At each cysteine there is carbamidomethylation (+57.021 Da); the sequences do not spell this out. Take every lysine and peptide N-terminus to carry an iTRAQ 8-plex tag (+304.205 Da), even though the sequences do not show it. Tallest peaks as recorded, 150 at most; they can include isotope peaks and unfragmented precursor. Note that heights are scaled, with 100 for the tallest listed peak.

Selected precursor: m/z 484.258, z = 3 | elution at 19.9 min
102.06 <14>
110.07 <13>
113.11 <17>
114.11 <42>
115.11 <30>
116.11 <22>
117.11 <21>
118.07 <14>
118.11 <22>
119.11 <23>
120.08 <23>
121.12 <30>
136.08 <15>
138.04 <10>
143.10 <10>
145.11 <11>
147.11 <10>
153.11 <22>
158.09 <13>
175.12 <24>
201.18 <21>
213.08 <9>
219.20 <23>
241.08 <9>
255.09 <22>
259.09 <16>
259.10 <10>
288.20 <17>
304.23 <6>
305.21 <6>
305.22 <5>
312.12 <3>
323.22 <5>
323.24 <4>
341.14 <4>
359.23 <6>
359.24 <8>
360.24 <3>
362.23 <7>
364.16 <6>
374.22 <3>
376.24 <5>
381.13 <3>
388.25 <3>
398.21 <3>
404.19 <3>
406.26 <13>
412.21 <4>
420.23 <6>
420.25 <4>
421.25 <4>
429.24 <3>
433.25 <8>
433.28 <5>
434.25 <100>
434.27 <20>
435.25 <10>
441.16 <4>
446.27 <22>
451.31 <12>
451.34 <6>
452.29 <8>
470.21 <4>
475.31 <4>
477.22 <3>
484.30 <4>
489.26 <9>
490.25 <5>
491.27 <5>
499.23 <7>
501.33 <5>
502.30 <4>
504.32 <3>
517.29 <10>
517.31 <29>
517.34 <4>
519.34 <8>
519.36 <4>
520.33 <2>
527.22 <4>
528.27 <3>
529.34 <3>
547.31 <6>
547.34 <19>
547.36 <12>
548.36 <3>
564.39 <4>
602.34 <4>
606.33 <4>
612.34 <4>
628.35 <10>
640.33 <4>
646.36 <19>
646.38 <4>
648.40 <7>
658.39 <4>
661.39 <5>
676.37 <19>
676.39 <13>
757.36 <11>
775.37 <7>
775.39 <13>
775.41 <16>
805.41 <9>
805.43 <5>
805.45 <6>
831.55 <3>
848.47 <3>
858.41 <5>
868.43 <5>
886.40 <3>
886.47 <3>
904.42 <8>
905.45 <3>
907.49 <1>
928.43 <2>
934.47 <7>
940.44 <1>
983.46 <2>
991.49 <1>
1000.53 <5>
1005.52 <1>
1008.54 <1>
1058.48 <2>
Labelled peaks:
| m/z | ion |
|---|---|
| 434.25 | b1+ |
| 114.11 | reporter ion |
| 121.12 | reporter ion |
| 115.11 | reporter ion |
| 517.31 | y5+ |
| 175.12 | y1+ |
| 119.11 | reporter ion |
| 116.11 | reporter ion |
| 118.11 | reporter ion |
| 446.27 | y4+ |
| 117.11 | reporter ion |
| 646.36 | y6+ |
| 547.34 | b2+ |
| 288.20 | y2+ |
| 113.11 | reporter ion |
| 102.06 | immonium E |
| 775.39 | y7+ |
| 676.39 | b3+ |
| 158.09 | y1-NH3+ |
| 406.26 | a1+ |
| 757.36 | y7-H2O+ |
| 628.35 | y6-H2O+ |
| 435.25 | b1+ isotope |
| 519.34 | a2+ |
| 904.42 | y8+ |
| 359.24 | y3+ |
| 934.47 | b5+ |
| 648.40 | a3+ |
| 305.21 | cleaved tag |
| 805.43 | b4+ |
| 429.24 | y4-NH3+ |
| 529.34 | b2-H2O+ |
| 886.40 | y8-H2O+ |
| 520.33 | a2+ isotope |
| 1005.52 | b6+ |
Best match: EIEEEASALR
Certainty: 99%
Calculated monoisotopic mass: 1449.7618 Da | Intensity explained: 49% | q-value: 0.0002 | Observed mass: 1449.752 Da | Stretches of unproven order: none

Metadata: Taxon: Arachis hypogaea. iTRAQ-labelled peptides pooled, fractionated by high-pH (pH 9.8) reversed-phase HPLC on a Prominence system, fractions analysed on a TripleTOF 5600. Conditions of this sample: run type: fraction series; material: shell; extract: high-pH reversed-phase peptide fraction; itraq channels: mixed treatment conditions. Digested with trypsin. Analysis was carried out on TripleTOF 5600.